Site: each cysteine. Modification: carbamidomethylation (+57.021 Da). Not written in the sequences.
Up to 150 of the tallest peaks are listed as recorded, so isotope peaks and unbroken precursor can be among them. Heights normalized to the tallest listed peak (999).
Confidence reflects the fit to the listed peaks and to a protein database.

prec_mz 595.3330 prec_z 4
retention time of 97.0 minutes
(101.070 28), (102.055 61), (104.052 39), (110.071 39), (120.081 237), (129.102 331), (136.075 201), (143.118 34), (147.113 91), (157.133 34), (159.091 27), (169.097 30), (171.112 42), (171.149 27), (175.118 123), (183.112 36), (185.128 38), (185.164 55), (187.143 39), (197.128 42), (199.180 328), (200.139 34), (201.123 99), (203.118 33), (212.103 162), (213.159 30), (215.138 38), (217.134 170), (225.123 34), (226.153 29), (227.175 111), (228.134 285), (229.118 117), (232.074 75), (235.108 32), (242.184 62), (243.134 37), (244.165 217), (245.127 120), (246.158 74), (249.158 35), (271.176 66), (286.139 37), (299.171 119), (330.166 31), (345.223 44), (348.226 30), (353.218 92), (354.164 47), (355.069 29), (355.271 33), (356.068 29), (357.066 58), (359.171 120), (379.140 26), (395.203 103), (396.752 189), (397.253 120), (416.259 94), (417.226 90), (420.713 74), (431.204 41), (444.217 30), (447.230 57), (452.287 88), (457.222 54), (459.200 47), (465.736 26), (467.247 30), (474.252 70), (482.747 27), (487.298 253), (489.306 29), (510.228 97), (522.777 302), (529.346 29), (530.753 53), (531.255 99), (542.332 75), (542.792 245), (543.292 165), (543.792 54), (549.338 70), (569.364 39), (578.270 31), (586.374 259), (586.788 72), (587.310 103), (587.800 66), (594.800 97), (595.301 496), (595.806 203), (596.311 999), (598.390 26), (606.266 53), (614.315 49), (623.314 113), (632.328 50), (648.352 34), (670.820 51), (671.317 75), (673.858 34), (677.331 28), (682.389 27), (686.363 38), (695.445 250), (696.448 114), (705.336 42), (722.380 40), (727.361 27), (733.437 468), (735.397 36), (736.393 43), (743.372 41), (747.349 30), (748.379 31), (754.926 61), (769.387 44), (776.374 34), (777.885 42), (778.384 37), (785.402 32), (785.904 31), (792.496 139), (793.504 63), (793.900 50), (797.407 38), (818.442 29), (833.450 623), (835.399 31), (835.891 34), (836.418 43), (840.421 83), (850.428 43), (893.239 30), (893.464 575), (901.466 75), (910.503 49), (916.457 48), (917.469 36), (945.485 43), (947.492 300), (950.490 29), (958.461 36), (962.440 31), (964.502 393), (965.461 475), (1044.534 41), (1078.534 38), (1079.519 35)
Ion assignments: 147.113 -> y1 +K | 244.165 -> y2 +P | 598.390 -> y6 | 695.445 -> y7 +P | 348.226 -> y7^2 | 792.496 -> y8 +P | 396.752 -> y8^2 | 242.184 -> b2 +LK | 355.271 -> b3 +L | 569.364 -> b5 +VD | 686.363 -> b11^2 | 793.900 -> b13^2 +NT | 129.102 -> y1-18 | 226.153 -> y2-18 | 785.402 -> b13-17^2 | 120.081 -> imm F | 136.075 -> imm Y | 397.253 -> y8^2 isotope | 696.448 -> y7 isotope | 785.904 -> b13-17^2 isotope | 793.504 -> y8 isotope
ID: LKLVDFSNKYYNTPPAIAVPK
Probability: 0.90
PTMs: none
Mass error: -0.7 ppm
Intensity explained: 16%
Bond coverage: 9 of 20
Order not fixed by the main ion series: L1-K2, V4-D5, F6-Y11, N12-T13, A16-V19
Probably co-isolated: FPNPLLDGYR/2 at m/z 596.31, with 175.118 -> y1 | 245.127 -> b2 | 359.171 -> b3 | 395.203 -> y3 | 510.228 -> y4 | 623.314 -> y5 | 682.389 -> b6 | 736.393 -> y6 | 833.450 -> y7 | 947.492 -> y8

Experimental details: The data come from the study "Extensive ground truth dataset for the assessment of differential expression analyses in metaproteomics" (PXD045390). Proteolysis: trypsin. Instrument and fragmentation method: Orbitrap Exploris 480, HCD.